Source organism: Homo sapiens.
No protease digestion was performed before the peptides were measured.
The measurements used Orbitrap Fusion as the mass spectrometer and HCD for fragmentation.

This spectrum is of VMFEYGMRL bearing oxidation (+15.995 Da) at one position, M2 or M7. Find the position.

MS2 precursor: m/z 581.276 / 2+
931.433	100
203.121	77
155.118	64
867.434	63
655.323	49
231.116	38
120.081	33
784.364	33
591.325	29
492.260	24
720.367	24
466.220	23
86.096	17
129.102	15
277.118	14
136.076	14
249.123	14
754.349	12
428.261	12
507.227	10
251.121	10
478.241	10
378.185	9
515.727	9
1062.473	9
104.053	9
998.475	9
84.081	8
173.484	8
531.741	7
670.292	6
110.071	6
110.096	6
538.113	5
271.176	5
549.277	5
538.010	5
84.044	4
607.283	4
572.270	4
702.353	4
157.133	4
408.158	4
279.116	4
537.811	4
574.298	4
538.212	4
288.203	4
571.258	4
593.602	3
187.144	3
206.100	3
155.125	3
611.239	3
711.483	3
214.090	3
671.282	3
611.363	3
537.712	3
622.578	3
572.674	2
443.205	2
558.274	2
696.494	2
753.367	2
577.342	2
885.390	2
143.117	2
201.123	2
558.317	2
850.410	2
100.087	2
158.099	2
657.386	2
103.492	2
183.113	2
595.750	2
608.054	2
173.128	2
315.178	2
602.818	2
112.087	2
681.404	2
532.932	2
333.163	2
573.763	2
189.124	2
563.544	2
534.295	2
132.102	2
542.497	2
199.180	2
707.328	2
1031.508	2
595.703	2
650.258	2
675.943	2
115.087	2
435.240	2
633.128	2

Agreement with b2 at 231.116, y5 at 655.323 and y7 at 931.433 is found for M7 but not for M2. Modified at M7: VMFEYGM(ox)RL.

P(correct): 0.99
Fragment ions: y1 = 132.102; y2 = 288.203; y3 = 435.240; y4 = 492.260; y5 = 655.323; y6 = 784.364; y7 = 931.433; y7^2 = 466.220; y8 = 1062.473; y8^2 = 531.741; b2 = 231.116; b3 = 378.185; b4 = 507.227; b5 = 670.292; b8^2 = 515.727; y2-NH3 = 271.176; y4-CH4SO = 428.261; y5-CH4SO = 591.325; y6-CH4SO = 720.367; y7-CH4SO = 867.434; y8-CH4SO = 998.475; a2 = 203.121; precursor-CH4SO^2 = 549.277; precursor-H2O^2 = 572.270; internal FE-CO = 249.123; internal MF-CO = 251.121; internal FE = 277.118; internal MF = 279.116; internal MFE = 408.158; E-H2O immonium = 84.044; L/I immonium = 86.096; M immonium = 104.053; R-NH3 immonium = 112.087; F immonium = 120.081; Y immonium = 136.076